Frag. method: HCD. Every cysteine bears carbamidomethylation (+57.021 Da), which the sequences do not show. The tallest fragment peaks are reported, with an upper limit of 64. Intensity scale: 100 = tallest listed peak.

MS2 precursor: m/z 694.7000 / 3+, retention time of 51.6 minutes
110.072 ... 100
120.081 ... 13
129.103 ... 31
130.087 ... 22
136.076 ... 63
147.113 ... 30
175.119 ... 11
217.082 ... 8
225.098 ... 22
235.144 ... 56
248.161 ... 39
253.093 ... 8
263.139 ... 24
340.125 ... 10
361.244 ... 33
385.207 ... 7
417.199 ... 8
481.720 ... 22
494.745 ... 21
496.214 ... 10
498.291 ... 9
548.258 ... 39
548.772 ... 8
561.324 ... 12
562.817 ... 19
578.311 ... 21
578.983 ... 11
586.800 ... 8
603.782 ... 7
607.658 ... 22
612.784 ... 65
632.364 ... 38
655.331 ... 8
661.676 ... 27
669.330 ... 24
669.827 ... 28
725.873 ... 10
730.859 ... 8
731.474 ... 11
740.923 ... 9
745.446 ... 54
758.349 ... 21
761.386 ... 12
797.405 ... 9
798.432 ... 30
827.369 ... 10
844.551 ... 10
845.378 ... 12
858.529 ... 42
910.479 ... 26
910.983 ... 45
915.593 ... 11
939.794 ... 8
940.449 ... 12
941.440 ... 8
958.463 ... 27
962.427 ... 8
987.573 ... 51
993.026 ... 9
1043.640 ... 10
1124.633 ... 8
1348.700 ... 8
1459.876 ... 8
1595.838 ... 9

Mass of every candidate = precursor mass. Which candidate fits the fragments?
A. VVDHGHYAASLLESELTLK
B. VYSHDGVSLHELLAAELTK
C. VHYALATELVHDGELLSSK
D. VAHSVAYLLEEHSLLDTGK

Candidate B. The matched b and y ions number 2 for A, 22 for B, 1 for C and 1 for D.

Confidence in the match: 99%
Assignments:
| m/z | ion |
|---|---|
| 110.07 | imm H |
| 129.10 | y1-H2O+ |
| 130.09 | y1-NH3+ |
| 136.08 | imm Y |
| 147.11 | y1+ |
| 225.10 | SH internal |
| 235.14 | a2+ |
| 248.16 | y2+ |
| 253.09 | HD internal |
| 263.14 | b2+ |
| 340.13 | SHD internal |
| 361.24 | y3+ |
| 385.21 | LAAE internal |
| 548.26 | b10++ |
| 561.32 | y5+ |
| 562.82 | y10++ |
| 578.31 | y16+++ |
| 603.78 | b11-H2O++ |
| 612.78 | b11++ |
| 632.36 | y6+ |
| 661.68 | y18+++ |
| 669.33 | b12++ |
| 669.83 | b12++ iso1 |
| 725.87 | b13++ |
| 740.92 | y14++ |
| 745.45 | y7+ |
| 758.35 | b7+ |
| 761.39 | b14++ |
| 798.43 | y15++ |
| 827.37 | b8-H2O+ |
| 845.38 | b8+ |
| 858.53 | y8+ |
| 910.48 | y17++ |
| 910.98 | y17++ iso1 |
| 940.45 | b9-H2O+ |
| 958.46 | b9+ |
| 987.57 | y9+ |
| 1124.63 | y10+ |